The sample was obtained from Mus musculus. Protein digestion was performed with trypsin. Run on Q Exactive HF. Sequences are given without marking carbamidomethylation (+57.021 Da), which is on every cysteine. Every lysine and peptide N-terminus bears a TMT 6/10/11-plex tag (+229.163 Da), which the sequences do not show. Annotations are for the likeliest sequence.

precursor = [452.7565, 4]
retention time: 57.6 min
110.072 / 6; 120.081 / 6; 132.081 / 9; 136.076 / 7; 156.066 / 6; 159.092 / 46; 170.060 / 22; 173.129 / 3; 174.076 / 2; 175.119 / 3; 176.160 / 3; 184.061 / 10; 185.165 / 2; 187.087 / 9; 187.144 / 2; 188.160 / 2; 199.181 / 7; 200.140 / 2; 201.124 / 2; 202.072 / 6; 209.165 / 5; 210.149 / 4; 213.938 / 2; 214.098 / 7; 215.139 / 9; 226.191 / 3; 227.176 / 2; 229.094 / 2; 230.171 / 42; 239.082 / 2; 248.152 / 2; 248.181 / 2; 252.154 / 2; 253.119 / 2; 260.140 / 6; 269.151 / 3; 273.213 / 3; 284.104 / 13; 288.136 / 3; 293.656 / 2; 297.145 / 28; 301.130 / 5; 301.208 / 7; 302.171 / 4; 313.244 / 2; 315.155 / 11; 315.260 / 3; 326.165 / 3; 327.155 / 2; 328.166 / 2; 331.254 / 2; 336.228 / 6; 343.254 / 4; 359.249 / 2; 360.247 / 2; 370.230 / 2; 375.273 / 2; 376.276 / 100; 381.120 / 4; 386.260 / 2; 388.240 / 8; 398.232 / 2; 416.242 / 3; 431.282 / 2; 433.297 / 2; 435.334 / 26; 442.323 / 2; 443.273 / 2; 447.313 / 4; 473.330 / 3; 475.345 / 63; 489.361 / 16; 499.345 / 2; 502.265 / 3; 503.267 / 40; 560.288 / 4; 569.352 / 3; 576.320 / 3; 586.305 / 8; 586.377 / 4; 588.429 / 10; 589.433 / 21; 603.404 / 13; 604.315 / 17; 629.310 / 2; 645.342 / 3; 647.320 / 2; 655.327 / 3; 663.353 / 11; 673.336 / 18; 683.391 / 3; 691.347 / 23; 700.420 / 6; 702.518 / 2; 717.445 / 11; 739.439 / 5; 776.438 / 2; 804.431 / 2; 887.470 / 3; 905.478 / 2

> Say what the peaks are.
y1 at 376.276, Imm-W at 159.092, cleaved tag at 230.171, b3 at 503.267, b5 at 691.347, b5-H2O at 673.336, b4 at 604.315, y2 at 489.361, y3 at 603.404, y4 at 717.445, a5 at 663.353, IT internal at 215.139, b2 at 388.240, b4-H2O at 586.305, b1 at 301.208, y4-NH3 at 700.420, TW-CO internal at 260.140, WN internal at 301.130, y3-NH3 at 586.377, TSI internal at 302.171, SI-CO internal at 173.129, a4 at 576.320, b7-H2O at 887.470, TW internal at 288.136, a1 at 273.213, NN internal at 229.094, y1-NH3 at 359.249, b2-H2O at 370.230, SI internal at 201.124, b6 at 804.431, a6 at 776.438, IT-CO internal at 187.144, b7 at 905.478, a2 at 360.247

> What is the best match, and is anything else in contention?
{"ASDTSITWNNLK": "99%"}

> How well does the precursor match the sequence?
Since the calculated m/z is 452.7543, the error works out to +4.8 ppm.

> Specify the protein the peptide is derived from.
Serotransferrin (Tf, Q921I1), residues 456 to 467; number of other genes with the same peptide: 1.

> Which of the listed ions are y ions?
y1, y2, y3 and y4.

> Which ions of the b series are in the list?
b1, b2, b3, b4, b5, b6 and b7.